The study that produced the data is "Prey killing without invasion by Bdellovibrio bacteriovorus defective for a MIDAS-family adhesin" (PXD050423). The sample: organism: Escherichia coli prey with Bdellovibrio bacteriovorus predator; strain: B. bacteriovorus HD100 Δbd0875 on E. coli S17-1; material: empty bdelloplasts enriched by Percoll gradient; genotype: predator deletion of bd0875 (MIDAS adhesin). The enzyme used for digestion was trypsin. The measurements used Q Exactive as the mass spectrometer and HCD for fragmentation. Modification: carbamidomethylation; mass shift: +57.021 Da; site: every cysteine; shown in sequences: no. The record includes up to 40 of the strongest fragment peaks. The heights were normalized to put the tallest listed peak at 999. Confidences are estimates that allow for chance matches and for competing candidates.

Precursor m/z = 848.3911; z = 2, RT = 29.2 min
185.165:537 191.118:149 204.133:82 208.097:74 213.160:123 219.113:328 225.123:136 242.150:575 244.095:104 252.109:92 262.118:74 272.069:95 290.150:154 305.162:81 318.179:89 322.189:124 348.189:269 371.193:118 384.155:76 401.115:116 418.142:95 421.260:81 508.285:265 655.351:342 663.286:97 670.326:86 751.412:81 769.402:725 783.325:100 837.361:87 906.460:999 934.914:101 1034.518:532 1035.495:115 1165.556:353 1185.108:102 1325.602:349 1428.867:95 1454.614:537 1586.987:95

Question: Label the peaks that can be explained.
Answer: 322.189 [y(2) +FR]; 421.260 [y(3) +V]; 508.285 [y(4) +S]; 655.351 [y(5) +F]; 769.402 [y(6) +N]; 906.460 [y(7) +H]; 1034.518 [y(8) +Q]; 1165.556 [y(9) +M]; 1325.602 [y(10) +C]; 663.286 [y(10)++]; 1454.614 [y(11) +E]; 242.150 [b(2) +LQ]; 371.193 [b(3) +E]; 305.162 [y(2)-NH3]; 783.325 [y(12)-NH3++]; 225.123 [b(2)-NH3]; 252.109 [int HN]; 262.118 [int NF]; 418.142 [int QEC]

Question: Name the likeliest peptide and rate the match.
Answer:
#1 LQECMQHNFSVFR (confidence 99%)